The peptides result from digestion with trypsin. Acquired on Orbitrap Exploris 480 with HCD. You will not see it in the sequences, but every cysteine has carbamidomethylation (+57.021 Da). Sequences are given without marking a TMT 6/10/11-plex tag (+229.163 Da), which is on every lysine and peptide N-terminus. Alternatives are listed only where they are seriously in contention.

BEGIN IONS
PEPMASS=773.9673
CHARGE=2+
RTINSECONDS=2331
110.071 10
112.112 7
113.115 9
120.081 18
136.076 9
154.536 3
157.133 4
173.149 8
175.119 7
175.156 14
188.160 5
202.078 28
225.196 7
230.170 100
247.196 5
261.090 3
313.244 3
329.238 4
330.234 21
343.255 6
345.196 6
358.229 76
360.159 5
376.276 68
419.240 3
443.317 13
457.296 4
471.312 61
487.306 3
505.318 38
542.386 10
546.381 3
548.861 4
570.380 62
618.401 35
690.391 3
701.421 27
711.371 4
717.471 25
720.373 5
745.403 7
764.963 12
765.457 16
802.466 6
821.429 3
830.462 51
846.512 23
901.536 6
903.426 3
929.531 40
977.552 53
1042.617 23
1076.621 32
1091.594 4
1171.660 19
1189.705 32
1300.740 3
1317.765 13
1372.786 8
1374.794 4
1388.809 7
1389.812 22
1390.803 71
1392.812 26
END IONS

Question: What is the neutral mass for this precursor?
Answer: Subtract 1.00728 from the m/z and multiply the result by 2: 1545.920 Da.

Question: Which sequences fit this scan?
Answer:
  QLVMEVIEK, probability 99%

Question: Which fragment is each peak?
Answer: tag ion = 230.170 | b1+ = 358.229 | y1+ = 376.276 | b3+ = 570.380 | b2+ = 471.312 | y6+ = 977.552 | b5+ = 830.462 | b6+ = 929.531 | y2+ = 505.318 | y3+ = 618.401 | y8+ = 1189.705 | y7+ = 1076.621 | b4+ = 701.421 | y4+ = 717.471 | y5+ = 846.512 | b7+ = 1042.617 | a1+ = 330.234 | b8+ = 1171.660 | precursor-NH3++ = 765.457 | a2+ = 443.317 | precursor-H2O++ = 764.963 | a3+ = 542.386 | a5+ = 802.466 | a6+ = 901.536 | int. VME = 360.159 | int. ME = 261.090 | y2-H2O+ = 487.306

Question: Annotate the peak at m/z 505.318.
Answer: m/z 505.318 is y2+: the last 2 residues (EK), charge 1+.

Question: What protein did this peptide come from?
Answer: L-lysine-epsilon aminotransferase (EG352_02385, A0AAD0YTL4, Chryseobacterium indologenes), residues 335 to 343; it is shared, with other genes numbering 4.

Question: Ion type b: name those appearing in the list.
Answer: b1, b2, b3, b4, b5, b6, b7 and b8.

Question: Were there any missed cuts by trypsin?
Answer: Zero.